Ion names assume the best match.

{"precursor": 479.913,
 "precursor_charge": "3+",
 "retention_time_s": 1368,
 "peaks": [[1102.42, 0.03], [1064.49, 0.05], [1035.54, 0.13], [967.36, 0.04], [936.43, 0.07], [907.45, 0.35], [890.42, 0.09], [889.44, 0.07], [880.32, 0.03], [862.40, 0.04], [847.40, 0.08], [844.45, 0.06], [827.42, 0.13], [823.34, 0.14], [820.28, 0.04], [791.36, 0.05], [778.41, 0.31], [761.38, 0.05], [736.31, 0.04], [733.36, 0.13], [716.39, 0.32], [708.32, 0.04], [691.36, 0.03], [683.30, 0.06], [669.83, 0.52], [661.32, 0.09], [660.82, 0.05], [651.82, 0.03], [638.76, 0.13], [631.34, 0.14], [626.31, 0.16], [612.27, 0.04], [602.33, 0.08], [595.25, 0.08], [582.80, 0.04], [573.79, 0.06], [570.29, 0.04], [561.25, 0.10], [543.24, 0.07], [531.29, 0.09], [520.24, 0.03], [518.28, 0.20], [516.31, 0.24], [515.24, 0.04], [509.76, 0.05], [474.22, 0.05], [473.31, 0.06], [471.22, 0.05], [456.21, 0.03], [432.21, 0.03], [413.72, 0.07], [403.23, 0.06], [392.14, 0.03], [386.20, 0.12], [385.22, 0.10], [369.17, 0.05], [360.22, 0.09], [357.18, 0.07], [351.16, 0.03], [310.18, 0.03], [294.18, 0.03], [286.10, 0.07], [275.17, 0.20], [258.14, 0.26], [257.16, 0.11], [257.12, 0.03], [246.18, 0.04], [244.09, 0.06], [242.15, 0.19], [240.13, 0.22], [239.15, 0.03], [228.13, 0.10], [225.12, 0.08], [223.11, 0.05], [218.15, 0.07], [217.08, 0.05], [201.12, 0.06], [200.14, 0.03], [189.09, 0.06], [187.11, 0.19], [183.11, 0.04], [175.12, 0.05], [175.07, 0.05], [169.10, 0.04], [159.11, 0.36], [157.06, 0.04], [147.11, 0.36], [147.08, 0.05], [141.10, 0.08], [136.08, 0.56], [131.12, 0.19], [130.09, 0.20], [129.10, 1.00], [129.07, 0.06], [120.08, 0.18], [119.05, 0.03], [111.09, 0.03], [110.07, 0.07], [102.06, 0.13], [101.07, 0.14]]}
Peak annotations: 147.11 [y(1)] | 275.17 [y(2)] | 403.23 [y(3)] | 516.31 [y(4)] | 631.34 [y(5)] | 778.41 [y(6)] | 907.45 [y(7)] | 1035.54 [y(8)] | 518.28 [y(8)²⁺] | 582.80 [y(9)²⁺] | 626.31 [y(10)²⁺] | 669.83 [y(11)²⁺] | 187.11 [b(2)] | 129.10 [y(1)-H2O] | 130.09 [y(1)-NH3] | 257.16 [y(2)-H2O] | 258.14 [y(2)-NH3] | 385.22 [y(3)-H2O] | 386.20 [y(3)-NH3] | 761.38 [y(6)-NH3] | 889.44 [y(7)-H2O] | 890.42 [y(7)-NH3] | 509.76 [y(8)-NH3²⁺] | 573.79 [y(9)-H2O²⁺] | 660.82 [y(11)-H2O²⁺] | 661.32 [y(11)-NH3²⁺] | 169.10 [b(2)-H2O] | 159.11 [a(2)] | 147.08 [SS-CO internal] | 157.06 [SS-H2O internal] | 175.07 [SS internal] | 189.09 [SE-CO internal] | 217.08 [SE internal] | 257.12 [QQ internal] | 357.18 [DLQ internal] | 392.14 [EFD internal] | 474.22 [SEKE internal] | 520.24 [KEFD internal] | 101.07 [imm(Q)] | 102.06 [imm(E)] | 120.08 [imm(F)]
Match: VSSEKEFDLQQK (confidence 0.99)
Mods: none; Elemental formula: C62H100N16O23; Bond coverage: 11 of 11; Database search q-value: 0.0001; Precursor neutral mass: 1436.717 Da; Residues the ladder does not order: none
Probable co-eluting peptide: LQNELNVK, 2+, precursor 479.27. Ions: 242.15 [b(2)] | 246.18 [y(2)] | 360.22 [y(3)] | 473.31 [y(4)] | 716.39 [y(6)] | 844.45 [y(7)]

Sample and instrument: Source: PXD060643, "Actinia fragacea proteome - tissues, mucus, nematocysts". Species: Actinia fragacea. Sample conditions: material: nematocysts; extract: SDT buffer protein extract, trypsin digest. Proteins were proteolysed with trypsin. Spectra were acquired on Q Exactive HF.